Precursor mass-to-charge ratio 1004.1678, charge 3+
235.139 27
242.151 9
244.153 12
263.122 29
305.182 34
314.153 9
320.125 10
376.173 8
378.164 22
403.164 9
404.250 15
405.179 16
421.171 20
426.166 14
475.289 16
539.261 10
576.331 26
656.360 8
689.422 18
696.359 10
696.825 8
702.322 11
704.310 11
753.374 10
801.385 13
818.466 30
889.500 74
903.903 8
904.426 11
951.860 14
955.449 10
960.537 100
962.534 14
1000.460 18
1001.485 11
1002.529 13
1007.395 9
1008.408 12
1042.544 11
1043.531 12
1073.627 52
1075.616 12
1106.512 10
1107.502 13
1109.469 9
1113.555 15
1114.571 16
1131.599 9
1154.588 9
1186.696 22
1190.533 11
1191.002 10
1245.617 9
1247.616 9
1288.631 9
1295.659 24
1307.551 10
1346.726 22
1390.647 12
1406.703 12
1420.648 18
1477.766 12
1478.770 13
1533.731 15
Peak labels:
m/z 305.182: y3 +TGK
m/z 404.250: y4 +V
m/z 475.289: y5 +A
m/z 576.331: y6 +T
m/z 689.422: y7 +I
m/z 818.466: y8 +E
m/z 889.500: y9 +A
m/z 960.537: y10 +A
m/z 1073.627: y11 +L
m/z 1186.696: y12 +L
m/z 1346.726: y13 +C(+57.02)
m/z 1477.766: y14 +M
m/z 1002.529: y19^2
m/z 1295.659: y24^2
m/z 320.125: b3 +FDG
m/z 421.171: b4 +T
m/z 704.310: b6 +PW
m/z 1007.395: b9 +STD
m/z 1307.551: b12 +KDG
m/z 1420.648: b13 +I
m/z 1533.731: b14 +I
m/z 403.164: b4-H2O
m/z 702.322: b13-NH3^2
m/z 903.903: b16-H2O^2
m/z 1478.770: y14 13C
Hits:
* FDGTPWSTDKDGIIMC(+57.02)LLAAEITAVTGK [99%]
Mods: carbamidomethylation on C16; Monoisotopic mass: 3009.4827 Da; Precursor mass error: -0.4 ppm; Cleavages seen: 18 of 27; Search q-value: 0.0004; Taxon: Escherichia coli; Observed mass: 3009.482 Da

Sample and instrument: Sample origin: Escherichia coli. Sample details: material: cells; extract: insoluble protein aggregates (detergent-washed pellet). The proteins underwent trypsin digestion. Recorded on Q Exactive HF.